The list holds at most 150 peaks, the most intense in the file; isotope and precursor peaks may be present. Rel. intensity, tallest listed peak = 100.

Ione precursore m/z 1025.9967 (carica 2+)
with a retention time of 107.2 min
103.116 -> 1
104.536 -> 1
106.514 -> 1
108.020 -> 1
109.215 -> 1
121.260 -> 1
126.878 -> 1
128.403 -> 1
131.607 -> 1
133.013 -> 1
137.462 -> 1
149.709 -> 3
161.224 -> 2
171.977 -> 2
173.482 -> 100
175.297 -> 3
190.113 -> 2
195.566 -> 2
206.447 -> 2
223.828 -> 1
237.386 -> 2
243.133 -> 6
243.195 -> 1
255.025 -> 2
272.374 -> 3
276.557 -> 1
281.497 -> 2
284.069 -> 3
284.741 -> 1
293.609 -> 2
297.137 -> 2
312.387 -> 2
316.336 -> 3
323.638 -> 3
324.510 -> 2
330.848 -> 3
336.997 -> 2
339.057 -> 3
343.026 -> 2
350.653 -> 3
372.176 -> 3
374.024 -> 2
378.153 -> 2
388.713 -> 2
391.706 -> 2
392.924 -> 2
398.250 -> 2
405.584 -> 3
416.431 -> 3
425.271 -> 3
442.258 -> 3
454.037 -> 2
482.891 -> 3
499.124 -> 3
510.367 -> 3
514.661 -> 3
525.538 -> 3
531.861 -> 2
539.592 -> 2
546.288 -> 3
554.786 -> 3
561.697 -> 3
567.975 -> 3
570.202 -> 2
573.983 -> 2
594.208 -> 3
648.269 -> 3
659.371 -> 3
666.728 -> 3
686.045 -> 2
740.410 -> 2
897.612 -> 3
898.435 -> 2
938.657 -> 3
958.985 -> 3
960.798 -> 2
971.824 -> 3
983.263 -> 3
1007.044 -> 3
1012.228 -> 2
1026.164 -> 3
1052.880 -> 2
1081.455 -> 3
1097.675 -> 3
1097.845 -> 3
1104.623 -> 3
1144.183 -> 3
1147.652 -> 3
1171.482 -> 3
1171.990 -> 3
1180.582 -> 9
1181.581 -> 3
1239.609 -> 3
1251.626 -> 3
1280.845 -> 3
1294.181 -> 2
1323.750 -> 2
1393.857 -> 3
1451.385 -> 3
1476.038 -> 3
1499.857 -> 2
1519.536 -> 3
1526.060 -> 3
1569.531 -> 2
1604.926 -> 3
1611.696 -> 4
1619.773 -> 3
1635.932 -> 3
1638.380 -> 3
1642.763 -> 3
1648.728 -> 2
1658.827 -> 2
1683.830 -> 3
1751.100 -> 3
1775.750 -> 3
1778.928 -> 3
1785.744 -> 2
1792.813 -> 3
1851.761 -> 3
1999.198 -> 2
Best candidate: LEEAEDLASDFATLEAAQK
Certainty: 90%
Mods: none
Calculated monoisotopic mass: 2049.9742 Da
Protein match: Nop domain-containing protein (CHLRE_10g441400v5, A0A2K3DAI9)
Location: 22-40
Organism: Chlamydomonas reinhardtii
What each peak is:
  243.133 b2+
  372.176 b3+
  546.288 y5+
  659.371 y6+
  1180.582 y11+
  1181.581 y11+ isotope
  1251.626 y12+

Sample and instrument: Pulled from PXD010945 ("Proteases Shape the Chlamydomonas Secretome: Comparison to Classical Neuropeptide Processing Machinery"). Sample source (organism): Chlamydomonas reinhardtii. Soluble secretome of mating Chlamydomonas reinhardtii gametes (plus and minus mixed) was analysed to find proteases and cleaved extracellular matrix proteins such as pherophorins. Proteins were fractionated by SDS-PAGE gel slices and identified by LC-MS/MS. Runs are replicate secretome preparations without a comparison between conditions. Recorded for this sample: material: soluble secretome of mating gametes; extract: SDS-PAGE gel slice, tryptic digest. The proteins were cleaved with trypsin. MS2 spectra: HCD, acquired on Orbitrap Fusion.